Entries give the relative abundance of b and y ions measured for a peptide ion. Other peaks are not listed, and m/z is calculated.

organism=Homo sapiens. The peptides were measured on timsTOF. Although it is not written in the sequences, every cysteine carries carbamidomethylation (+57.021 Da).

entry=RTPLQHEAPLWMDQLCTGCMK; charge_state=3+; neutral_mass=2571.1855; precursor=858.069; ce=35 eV
mass         intensity    Ion
278.153      65.3         y(2)
367.209      65.3         b(6)(2+)
431.730      65.3         b(7)(2+)
515.775      54.5         b(9)(2+)
572.317      100.0        b(10)(2+)
596.253      53.7         y(5)
596.352      17.4         b(5)
665.357      55.4         b(11)(2+)
733.410      19.8         b(6)
756.284      32.2         y(6)
771.832      41.3         y(12)(2+)
820.359      45.5         y(13)(2+)
869.368      46.3         y(7)
908.962      54.5         b(15)(2+)
988.977      42.1         b(16)(2+)
997.426      9.1          y(8)
1112.453     63.6         y(9)
1148.027     45.5         b(19)(2+)
1243.494     47.1         y(10)
1329.706     46.3         b(11)

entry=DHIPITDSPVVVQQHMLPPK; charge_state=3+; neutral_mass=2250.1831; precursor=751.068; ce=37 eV
mass         intensity    Ion
253.093      53.8         b(2)
341.218      44.1         y(3)
366.177      77.9         b(3)
838.445      26.9         y(15)(2+)
850.460      44.1         y(7)
894.987      25.5         y(16)(2+)
943.514      65.5         y(17)(2+)
978.519      100.0        y(8)
1176.656     37.2         y(10)

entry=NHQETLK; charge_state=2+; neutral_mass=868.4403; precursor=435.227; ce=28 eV
mass         intensity    Ion
252.109      79.3         b(2)
260.197      100.0        y(2)
380.168      68.9         b(3)
490.287      42.2         y(4)
509.210      49.1         b(4)
610.258      89.6         b(5)
618.346      77.6         y(5)

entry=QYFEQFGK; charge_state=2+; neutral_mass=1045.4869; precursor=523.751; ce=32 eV
mass         intensity    Ion
292.129      26.7         b(2)
351.203      100.0        y(3)
439.198      48.7         b(3)
479.261      54.0         y(4)
568.240      64.6         b(4)
608.304      92.7         y(5)
696.299      60.6         b(5)
755.372      60.6         y(6)
918.436      57.3         y(7)

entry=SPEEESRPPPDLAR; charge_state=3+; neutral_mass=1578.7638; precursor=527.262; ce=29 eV
mass         intensity    Ion
334.690      30.2         y(6)(2+)
443.177      34.1         b(4)
474.267      9.4          y(4)
571.320      44.7         y(5)
572.220      34.1         b(5)
633.826      50.2         y(11)(2+)
668.373      100.0        y(6)
912.406      22.4         b(8)

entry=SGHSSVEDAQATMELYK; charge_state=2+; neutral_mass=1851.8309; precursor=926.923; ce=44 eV
mass         intensity    Ion
282.120      50.9         b(3)
310.176      52.8         y(2)
369.152      73.6         b(4)
423.260      70.8         y(3)
456.184      100.0        b(5)
552.303      50.0         y(4)
555.252      71.7         b(6)
683.343      47.2         y(5)
684.295      27.4         b(7)
784.391      23.6         y(6)
799.322      30.2         b(8)
855.428      33.0         y(7)
870.359      48.1         b(9)
983.487      47.2         y(8)
1054.524     50.0         y(9)
1069.454     35.8         b(11)
1169.551     40.6         y(10)
1298.593     48.1         y(11)
1301.543     23.6         b(13)
1484.694     61.3         y(13)

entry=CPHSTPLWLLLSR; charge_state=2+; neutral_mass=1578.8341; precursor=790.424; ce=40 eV
mass         intensity    Ion
395.150      86.1         b(3)
482.182      37.5         b(4)
488.319      48.6         y(4)
583.229      29.2         b(5)
601.403      49.3         y(5)
787.482      8.3          y(6)
997.619      100.0        y(8)
1092.530     17.4         b(9)
1098.667     38.9         y(9)
1185.699     27.1         y(10)
1322.758     49.3         y(11)

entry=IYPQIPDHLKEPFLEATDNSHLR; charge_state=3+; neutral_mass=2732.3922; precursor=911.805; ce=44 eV
mass         intensity    Ion
374.207      79.4         b(3)
502.266      60.8         b(4)
512.294      50.5         y(4)
615.350      82.5         b(5)
626.337      41.2         y(5)
700.352      95.9         y(12)(2+)
842.411      100.0        y(7)
910.983      92.8         b(15)(2+)
913.449      99.0         y(8)
953.992      41.2         y(16)(2+)
1042.491     59.8         y(9)
1060.032     24.7         y(18)(2+)
1229.130     61.9         y(21)(2+)

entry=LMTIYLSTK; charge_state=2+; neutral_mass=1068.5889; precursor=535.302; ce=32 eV
mass         intensity    Ion
245.132      9.7          b(2)
248.160      54.9         y(2)
335.193      53.1         y(3)
346.180      100.0        b(3)
448.277      62.8         y(4)
459.264      51.3         b(4)
611.340      67.2         y(5)
724.424      56.6         y(6)
822.443      54.9         b(7)
825.472      92.9         y(7)
956.512      21.2         y(8)

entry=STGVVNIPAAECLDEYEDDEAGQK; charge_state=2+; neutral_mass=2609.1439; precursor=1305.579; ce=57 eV
mass         intensity    Ion
246.108      47.3         b(3)
332.193      50.7         y(3)
345.177      41.3         b(4)
403.230      26.7         y(4)
444.245      60.6         b(5)
558.288      70.7         b(6)
647.299      78.7         y(6)
671.372      100.0        b(7)
891.369      40.0         y(8)
910.499      50.7         b(10)

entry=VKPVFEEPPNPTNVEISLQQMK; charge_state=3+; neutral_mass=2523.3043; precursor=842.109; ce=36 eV
mass         intensity    Ion
278.153      62.1         y(2)
512.279      69.8         b(9)(2+)
534.270      8.6          y(4)
571.360      8.6          b(5)
694.366      89.6         y(12)(2+)
725.372      88.8         b(13)(2+)
734.387      75.0         y(6)
774.906      62.1         b(14)(2+)
829.445      100.0        b(7)
839.428      53.5         b(15)(2+)
847.471      22.4         y(7)
848.440      72.4         y(15)(2+)
926.498      88.8         b(8)
939.486      39.6         b(17)(2+)
1075.582     40.5         y(9)
1137.594     52.6         b(10)
1189.607     19.8         b(21)(2+)
1189.625     49.1         y(10)

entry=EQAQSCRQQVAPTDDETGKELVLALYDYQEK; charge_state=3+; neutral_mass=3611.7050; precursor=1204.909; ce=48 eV
mass         intensity    Ion
692.325      100.0        b(12)(2+)
922.397      21.4         b(16)(2+)
988.427      41.6         b(8)
1115.542     12.3         y(19)(2+)
1116.485     46.1         b(9)
1164.068     77.9         y(20)(2+)
1383.643     53.2         b(12)
1384.680     66.2         b(25)(2+)

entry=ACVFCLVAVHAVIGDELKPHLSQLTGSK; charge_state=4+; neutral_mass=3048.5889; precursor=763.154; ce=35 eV
mass         intensity    Ion
232.075      100.0        b(2)
291.166      14.7         y(3)
331.143      74.1         b(3)
478.212      61.4         b(4)
534.296      26.4         y(10)(2+)
598.343      5.6          y(11)(2+)
614.802      48.7         b(11)(2+)
633.357      52.3         y(6)
719.407      40.6         y(13)(2+)
749.389      35.0         b(14)(2+)
776.920      36.5         y(14)(2+)
833.473      41.6         y(8)
861.973      42.7         y(16)(2+)
911.507      58.9         y(17)(2+)
947.026      43.1         y(18)(2+)
1015.555     14.2         y(19)(2+)
1020.501     6.1          b(9)
1067.584     30.0         y(10)
1100.608     34.5         y(21)(2+)
1195.679     24.4         y(11)